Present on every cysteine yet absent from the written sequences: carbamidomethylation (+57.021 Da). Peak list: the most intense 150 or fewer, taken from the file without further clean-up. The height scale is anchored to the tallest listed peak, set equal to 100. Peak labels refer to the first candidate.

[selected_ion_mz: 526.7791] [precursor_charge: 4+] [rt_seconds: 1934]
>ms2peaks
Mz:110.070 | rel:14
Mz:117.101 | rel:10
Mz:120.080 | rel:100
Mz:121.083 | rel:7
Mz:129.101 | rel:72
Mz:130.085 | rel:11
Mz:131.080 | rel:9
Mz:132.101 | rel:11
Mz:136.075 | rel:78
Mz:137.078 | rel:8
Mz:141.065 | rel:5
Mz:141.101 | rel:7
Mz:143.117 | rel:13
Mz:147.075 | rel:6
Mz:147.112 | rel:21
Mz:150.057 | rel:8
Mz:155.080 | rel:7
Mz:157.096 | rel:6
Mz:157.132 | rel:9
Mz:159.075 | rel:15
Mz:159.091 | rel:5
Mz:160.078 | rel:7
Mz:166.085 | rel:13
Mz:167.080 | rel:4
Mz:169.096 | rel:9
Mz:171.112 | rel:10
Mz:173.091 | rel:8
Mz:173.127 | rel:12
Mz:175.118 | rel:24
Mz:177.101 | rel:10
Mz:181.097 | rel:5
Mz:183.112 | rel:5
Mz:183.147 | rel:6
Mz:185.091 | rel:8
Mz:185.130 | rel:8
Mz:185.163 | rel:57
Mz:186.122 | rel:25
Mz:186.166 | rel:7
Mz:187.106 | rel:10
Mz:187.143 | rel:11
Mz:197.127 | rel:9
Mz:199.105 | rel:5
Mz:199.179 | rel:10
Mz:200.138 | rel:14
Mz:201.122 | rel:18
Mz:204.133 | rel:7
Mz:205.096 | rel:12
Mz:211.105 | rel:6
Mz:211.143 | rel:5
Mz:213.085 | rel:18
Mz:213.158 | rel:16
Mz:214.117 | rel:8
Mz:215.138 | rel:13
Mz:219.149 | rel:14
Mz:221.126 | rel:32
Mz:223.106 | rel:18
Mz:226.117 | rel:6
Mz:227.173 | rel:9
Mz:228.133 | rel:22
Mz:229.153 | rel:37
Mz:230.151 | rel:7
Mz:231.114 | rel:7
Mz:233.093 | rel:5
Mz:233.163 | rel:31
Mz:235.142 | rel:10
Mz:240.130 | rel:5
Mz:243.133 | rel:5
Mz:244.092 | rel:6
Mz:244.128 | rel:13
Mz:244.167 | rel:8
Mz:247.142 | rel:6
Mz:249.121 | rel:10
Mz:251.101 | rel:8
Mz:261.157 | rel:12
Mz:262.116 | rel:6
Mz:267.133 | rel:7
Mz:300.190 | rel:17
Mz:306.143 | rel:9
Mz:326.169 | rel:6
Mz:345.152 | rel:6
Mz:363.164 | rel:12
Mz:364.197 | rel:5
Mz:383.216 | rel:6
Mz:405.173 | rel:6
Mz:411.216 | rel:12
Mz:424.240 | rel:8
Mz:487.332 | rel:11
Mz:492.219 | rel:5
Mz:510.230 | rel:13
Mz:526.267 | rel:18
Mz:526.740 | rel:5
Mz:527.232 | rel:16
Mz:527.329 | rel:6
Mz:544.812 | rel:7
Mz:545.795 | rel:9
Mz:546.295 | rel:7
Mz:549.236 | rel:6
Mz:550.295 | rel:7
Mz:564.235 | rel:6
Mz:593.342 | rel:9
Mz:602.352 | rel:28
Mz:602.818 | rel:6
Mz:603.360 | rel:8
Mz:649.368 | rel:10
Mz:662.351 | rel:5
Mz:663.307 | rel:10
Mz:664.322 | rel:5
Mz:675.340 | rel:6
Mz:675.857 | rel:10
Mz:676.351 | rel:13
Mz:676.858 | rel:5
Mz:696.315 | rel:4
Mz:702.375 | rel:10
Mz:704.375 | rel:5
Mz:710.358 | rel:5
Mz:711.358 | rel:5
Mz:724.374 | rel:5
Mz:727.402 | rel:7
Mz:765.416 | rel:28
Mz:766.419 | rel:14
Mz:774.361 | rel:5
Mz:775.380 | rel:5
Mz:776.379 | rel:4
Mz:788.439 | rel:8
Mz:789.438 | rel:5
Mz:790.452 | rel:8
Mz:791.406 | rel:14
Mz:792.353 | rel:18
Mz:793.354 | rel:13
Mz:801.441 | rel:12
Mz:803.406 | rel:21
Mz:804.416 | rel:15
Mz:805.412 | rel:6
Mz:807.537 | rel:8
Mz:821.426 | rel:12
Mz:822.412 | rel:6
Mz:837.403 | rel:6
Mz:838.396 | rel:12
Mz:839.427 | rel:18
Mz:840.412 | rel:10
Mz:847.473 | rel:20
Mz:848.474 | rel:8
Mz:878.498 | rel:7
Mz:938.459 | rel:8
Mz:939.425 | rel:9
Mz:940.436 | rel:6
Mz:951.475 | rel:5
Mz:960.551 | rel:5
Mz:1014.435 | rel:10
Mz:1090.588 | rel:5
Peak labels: 136.08 (immonium Y), 137.08 (immonium Y iso1), 175.12 (y1), 185.16 (a2), 186.17 (a2 iso1), 200.14 (y3-NH3^2+), 213.16 (b2), 244.17 (y4^2+), 364.20 (y9^3+), 383.22 (y6^2+), 487.33 (y4), 545.80 (y9^2+), 546.30 (y9^2+ iso1), 602.35 (y5), 603.36 (y5 iso1), 765.42 (y6), 766.42 (y6 iso1), 775.38 (y13^2+), 878.50 (y7), 1090.59 (y9)
Putative peptide: VINLDKDSEPDIYN(deam)AIKR (fairly confident, 85%)
Formula: C92H150N24O32; Monoisotopic mass: 2103.0848 Da; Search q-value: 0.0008; Measured neutral mass: 2103.087 Da

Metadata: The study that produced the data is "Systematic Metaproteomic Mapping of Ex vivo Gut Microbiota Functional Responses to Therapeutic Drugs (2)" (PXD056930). Conditions of this sample: organism: human gut metagenome; material: feces (ex vivo cultured gut microbiota). Proteins were digested with trypsin. MS instrument: Orbitrap Exploris 480 | fragmentation: HCD.